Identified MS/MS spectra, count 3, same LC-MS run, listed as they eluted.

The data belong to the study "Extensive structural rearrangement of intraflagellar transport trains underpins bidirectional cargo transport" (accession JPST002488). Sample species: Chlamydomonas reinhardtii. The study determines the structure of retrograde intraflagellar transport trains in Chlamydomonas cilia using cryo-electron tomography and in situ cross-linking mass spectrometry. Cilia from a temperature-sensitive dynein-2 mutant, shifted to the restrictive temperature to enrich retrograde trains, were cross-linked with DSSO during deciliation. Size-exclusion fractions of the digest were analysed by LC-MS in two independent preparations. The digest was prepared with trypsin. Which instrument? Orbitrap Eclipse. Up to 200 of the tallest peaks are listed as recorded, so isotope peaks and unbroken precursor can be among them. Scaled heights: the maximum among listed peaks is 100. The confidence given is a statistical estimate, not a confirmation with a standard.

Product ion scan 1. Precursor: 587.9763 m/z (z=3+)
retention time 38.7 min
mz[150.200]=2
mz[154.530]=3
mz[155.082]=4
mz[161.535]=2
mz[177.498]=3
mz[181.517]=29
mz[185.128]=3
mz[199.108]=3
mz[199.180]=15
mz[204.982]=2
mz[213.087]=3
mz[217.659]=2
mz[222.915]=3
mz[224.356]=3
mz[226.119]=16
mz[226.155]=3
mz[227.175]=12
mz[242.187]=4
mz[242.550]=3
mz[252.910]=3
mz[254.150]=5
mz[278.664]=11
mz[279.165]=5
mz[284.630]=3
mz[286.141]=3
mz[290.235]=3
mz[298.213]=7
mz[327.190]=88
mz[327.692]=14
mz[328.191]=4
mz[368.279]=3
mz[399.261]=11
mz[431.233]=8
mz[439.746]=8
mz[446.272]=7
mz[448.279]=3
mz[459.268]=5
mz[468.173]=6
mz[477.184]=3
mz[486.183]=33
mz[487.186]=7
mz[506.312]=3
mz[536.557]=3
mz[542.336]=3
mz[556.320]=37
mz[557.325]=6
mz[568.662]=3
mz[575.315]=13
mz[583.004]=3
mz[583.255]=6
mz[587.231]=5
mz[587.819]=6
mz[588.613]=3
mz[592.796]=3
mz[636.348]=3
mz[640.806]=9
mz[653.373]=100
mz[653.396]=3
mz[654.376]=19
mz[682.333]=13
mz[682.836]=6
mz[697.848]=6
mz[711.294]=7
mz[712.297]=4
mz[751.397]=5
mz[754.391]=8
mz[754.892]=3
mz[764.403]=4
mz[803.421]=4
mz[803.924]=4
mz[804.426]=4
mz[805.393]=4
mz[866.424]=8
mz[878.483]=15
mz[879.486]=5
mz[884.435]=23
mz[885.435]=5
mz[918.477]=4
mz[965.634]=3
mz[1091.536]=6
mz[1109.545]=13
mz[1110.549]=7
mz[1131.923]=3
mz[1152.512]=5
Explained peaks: 459.27 [y5]; 556.32 [y6]; 278.66 [y6^2+]; 653.37 [y7]; 327.19 [y7^2+]; 878.48 [y9]; 439.75 [y9^2+]; 682.33 [y14^2+]; 227.18 [b2]; 298.21 [b3]; 399.26 [b4]; 884.44 [b9]; 1109.55 [b11]; 636.35 [y7-NH3]; 764.40 [y8-NH3]; 431.23 [y9-NH3^2+]; 751.40 [b8-H2O]; 866.42 [b9-H2O]; 1091.54 [b11-H2O]; 199.18 [a2]; 155.08 [PG internal]; 185.13 [LA internal]; 199.11 [TP internal]; 213.09 [PD internal]; 226.12 [PQ internal]; 254.15 [PGV internal]; 486.18 [PDGTD internal]; 279.17 [y6^2+ isotope]; 327.69 [y7^2+ isotope]; 328.19 [y7^2+ 2nd isotope]; 487.19 [PDGTD internal isotope]; 557.33 [y6 isotope]; 654.38 [y7 isotope]; 682.84 [y14^2+ isotope]; 879.49 [y9 isotope]; 885.44 [b9 isotope]; 1110.55 [b11 isotope]
Sequence: LLATPDGTDPQPPGVAGR, probability 90%
Mods: none | Formula: C76H124N22O26 | Mass error: +0.8 ppm | Matched intensity: 71% | Bonds covered: 7 of 17 | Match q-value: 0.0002 | Residues whose order the peaks leave open: P5-D9, P10-Q11, G14-R18

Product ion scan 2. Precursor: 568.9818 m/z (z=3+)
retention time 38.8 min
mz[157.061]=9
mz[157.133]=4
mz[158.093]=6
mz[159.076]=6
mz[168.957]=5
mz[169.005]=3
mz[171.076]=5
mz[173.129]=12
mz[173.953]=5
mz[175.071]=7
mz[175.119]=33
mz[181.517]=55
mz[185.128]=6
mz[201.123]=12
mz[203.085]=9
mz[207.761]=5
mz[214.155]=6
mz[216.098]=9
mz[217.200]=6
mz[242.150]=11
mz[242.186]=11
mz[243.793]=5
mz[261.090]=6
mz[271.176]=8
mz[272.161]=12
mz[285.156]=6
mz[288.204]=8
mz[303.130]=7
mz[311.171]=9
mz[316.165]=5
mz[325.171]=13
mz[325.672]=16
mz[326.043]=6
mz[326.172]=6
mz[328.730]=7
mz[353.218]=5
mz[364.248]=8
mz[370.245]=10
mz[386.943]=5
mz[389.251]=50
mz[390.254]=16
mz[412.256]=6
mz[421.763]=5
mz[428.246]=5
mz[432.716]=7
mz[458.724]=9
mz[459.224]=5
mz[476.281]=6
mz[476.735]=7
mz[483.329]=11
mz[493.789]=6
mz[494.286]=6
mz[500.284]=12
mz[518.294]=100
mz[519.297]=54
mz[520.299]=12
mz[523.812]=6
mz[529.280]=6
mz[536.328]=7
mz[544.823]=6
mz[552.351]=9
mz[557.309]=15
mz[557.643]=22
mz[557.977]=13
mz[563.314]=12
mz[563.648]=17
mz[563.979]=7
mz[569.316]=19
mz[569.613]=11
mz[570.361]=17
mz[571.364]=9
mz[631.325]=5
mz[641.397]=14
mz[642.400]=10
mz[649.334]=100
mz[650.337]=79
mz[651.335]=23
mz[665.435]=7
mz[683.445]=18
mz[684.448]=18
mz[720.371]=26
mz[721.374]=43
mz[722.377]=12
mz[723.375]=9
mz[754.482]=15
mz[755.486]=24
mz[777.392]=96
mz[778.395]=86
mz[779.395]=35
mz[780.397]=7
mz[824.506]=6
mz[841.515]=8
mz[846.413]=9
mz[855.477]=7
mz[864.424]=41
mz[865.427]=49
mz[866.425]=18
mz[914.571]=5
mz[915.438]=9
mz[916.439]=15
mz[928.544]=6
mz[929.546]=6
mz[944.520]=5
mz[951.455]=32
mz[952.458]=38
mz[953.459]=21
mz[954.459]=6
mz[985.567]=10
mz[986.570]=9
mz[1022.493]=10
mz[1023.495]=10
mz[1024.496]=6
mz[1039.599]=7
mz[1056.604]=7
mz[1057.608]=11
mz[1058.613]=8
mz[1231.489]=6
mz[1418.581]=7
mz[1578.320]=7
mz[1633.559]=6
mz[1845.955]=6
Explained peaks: 175.12 [y1]; 288.20 [y2]; 389.25 [y3]; 518.29 [y4]; 649.33 [y5]; 325.17 [y5^2+]; 720.37 [y6]; 777.39 [y7]; 864.42 [y8]; 432.72 [y8^2+]; 951.46 [y9]; 1022.49 [y10]; 242.19 [b2]; 370.25 [b3]; 483.33 [b4]; 683.45 [b6]; 754.48 [b7]; 841.52 [b8]; 928.54 [b9]; 985.57 [b10]; 1056.60 [b11]; 158.09 [y1-NH3]; 271.18 [y2-NH3]; 500.28 [y4-H2O]; 631.33 [y5-H2O]; 316.17 [y5-H2O^2+]; 846.41 [y8-H2O]; 353.22 [b3-NH3]; 552.35 [b5-H2O]; 665.44 [b6-H2O]; 412.26 [b8-H2O^2+]; 157.06 [SS-H2O internal]; 157.13 [LA-CO internal]; 159.08 [AS internal]; 173.13 [LS-CO internal]; 175.07 [SS internal]; 185.13 [LA internal]; 201.12 [LS internal]; 203.09 [AM internal]; 214.16 [QL-CO internal]; 216.10 [SGA internal]; 242.15 [QL internal]; 261.09 [ME internal]; 272.16 [SLA internal]; 303.13 [ASSG internal]; 390.25 [y3 isotope]; 519.30 [y4 isotope]; 520.30 [y4 2nd isotope]; 650.34 [y5 isotope]; 651.34 [y5 2nd isotope]; 778.40 [y7 isotope]; 779.40 [y7 2nd isotope]; 780.40 [y7 3rd isotope]; 929.55 [b9 isotope]; 952.46 [y9 isotope]; 953.46 [y9 2nd isotope]; 954.46 [y9 3rd isotope]; 986.57 [b10 isotope]; 1023.50 [y10 isotope]; 1024.50 [y10 2nd isotope]
Sequence: LKQLSLASSGAMETLR, probability 99%
Mods: none | Formula: C72H129N21O24S | Mass error: -0.3 ppm | Matched intensity: 64% | Bonds covered: 13 of 15 | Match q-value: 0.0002 | Residues whose order the peaks leave open: L1-K2, S5-L6

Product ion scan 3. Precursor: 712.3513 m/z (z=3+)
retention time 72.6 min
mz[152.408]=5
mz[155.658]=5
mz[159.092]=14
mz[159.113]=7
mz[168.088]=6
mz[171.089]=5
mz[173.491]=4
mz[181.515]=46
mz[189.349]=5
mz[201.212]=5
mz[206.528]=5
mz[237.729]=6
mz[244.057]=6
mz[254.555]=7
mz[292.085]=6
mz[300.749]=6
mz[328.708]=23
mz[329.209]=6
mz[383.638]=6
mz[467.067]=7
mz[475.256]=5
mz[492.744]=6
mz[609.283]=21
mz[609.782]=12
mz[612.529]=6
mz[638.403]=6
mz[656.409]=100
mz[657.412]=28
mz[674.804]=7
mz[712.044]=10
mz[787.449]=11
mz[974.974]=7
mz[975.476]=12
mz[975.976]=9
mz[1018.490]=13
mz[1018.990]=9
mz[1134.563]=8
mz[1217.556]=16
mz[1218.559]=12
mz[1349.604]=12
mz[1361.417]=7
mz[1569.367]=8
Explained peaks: 656.41 [y6]; 328.71 [y6^2+]; 787.45 [y7]; 1134.56 [y10]; 974.97 [y17^2+]; 1018.49 [y18^2+]; 1217.56 [b11]; 609.28 [b11^2+]; 674.80 [b12^2+]; 638.40 [y6-H2O]; 159.11 [a2]; 159.09 [imm. W]; 329.21 [y6^2+ isotope]; 609.78 [b11^2+ isotope]; 657.41 [y6 isotope]; 975.48 [y17^2+ isotope]; 975.98 [y17^2+ 2nd isotope]; 1018.99 [y18^2+ isotope]; 1218.56 [b11 isotope]
Sequence: VSWGSYHAITDMMPSLALR, probability 90%
Mods: none | Formula: C95H147N25O27S2 | Mass error: -0.9 ppm | Matched intensity: 63% | Bonds covered: 6 of 18 | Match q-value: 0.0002 | Residues whose order the peaks leave open: W3-I9, T10-D11, P14-R19